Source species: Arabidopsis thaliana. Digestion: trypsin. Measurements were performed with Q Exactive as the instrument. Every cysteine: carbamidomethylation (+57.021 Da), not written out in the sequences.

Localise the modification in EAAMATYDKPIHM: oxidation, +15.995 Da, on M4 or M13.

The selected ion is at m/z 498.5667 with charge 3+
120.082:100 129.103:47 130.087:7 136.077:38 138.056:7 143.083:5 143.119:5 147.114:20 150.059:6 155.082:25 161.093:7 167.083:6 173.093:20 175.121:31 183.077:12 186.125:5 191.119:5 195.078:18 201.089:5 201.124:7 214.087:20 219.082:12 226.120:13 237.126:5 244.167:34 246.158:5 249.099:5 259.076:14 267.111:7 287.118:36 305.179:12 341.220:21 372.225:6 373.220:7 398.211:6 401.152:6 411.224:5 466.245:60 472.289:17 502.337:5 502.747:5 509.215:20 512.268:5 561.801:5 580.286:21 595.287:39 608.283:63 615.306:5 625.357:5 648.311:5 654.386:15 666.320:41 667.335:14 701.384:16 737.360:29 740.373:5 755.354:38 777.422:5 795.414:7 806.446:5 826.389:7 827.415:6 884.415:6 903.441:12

Checked against y1+ at 150.059, y2+ at 287.118 and y7+ at 903.441: M4 fits, no fit for M13. It sits on M4: EAAM[+15.9949]ATYDKPIHM.

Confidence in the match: very high
Peak identities: y1+ at 150.059; y2+ at 287.118; y5+ at 625.357; y6+ at 740.373; y7+ at 903.441; y8++ at 502.747; b2+ at 201.089; b2-H2O+ at 183.077; b4-H2O+ at 401.152; b11-H2O++ at 595.287; a2+ at 173.093; immonium Y at 136.077